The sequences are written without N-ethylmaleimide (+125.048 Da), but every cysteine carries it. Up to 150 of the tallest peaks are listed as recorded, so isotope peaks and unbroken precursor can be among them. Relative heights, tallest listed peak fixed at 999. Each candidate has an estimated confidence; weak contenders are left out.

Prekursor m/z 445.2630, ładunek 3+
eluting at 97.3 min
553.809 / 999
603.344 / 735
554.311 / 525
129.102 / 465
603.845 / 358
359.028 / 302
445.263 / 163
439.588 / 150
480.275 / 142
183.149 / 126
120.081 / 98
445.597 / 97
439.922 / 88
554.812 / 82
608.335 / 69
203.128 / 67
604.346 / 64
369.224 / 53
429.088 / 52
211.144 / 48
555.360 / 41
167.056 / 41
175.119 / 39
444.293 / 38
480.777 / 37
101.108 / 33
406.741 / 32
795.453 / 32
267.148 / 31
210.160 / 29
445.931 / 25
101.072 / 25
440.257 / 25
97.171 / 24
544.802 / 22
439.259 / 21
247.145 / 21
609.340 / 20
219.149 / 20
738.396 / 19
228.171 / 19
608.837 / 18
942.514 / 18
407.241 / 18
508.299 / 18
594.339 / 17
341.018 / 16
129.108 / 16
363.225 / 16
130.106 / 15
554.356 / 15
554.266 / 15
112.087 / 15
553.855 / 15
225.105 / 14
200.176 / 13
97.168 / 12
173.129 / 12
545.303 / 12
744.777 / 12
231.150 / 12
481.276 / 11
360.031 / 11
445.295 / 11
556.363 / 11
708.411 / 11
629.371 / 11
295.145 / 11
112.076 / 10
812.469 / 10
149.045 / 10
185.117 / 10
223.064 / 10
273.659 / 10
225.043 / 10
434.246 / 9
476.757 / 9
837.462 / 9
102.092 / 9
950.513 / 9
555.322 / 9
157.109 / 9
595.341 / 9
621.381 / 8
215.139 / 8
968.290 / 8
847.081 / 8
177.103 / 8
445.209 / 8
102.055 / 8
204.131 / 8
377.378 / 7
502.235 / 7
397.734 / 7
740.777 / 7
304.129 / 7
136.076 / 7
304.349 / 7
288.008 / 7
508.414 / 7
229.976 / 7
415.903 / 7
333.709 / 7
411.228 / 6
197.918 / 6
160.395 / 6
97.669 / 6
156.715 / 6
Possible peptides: {"KVFFSSIRPPR": "99%"}
Mods: none
Calculated monoisotopic mass: 1332.7666 Da
Bond coverage: 7 of 10
Protein's organism: Drosophila melanogaster
Order taken from the database: S6-R8
Ions assigned:
175.119 → y1 +R
369.224 → y3 +PP
185.117 → y3++
363.225 → y6++ +SIR
812.469 → y7 +S
406.741 → y7++
480.275 → y8++ +F
553.809 → y9++ +F
603.344 → y10++ +V
228.171 → b2 +KV
157.109 → y1-H2O
508.299 → y4-NH3
621.381 → y5-NH3
708.411 → y6-NH3
795.453 → y7-NH3
397.734 → y7-H2O++
942.514 → y8-NH3
544.802 → y9-H2O++
594.339 → y10-H2O++
210.160 → b2-H2O
211.144 → b2-NH3
101.108 → a1
200.176 → a2
439.259 → precursor-H2O+++
439.588 → precursor-NH3+++
445.263 → precursor+++
219.149 → VF-CO internal
247.145 → VF internal
267.148 → FF-CO internal
295.145 → FF internal
112.087 → imm. R-NH3
120.081 → imm. F
407.241 → y7++ iso1
439.922 → precursor-NH3+++ iso1
440.257 → precursor-NH3+++ iso2
445.597 → precursor+++ iso1
445.931 → precursor+++ iso2
480.777 → y8++ iso1
481.276 → y8++ iso2
545.303 → y9-H2O++ iso1
554.311 → y9++ iso1
554.812 → y9++ iso2
603.845 → y10++ iso1
604.346 → y10++ iso2

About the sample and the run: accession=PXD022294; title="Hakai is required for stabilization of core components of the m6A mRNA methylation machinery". The biological material was derived from Drosophila melanogaster. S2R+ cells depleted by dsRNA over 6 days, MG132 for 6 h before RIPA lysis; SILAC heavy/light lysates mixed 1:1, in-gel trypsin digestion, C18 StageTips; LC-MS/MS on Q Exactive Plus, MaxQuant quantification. The sample: strain: S2R+; material: cells; genotype: control knockdown (lacZ dsRNA). The protease used was trypsin. Precursors were fragmented using HCD; instrument: Q Exactive Plus.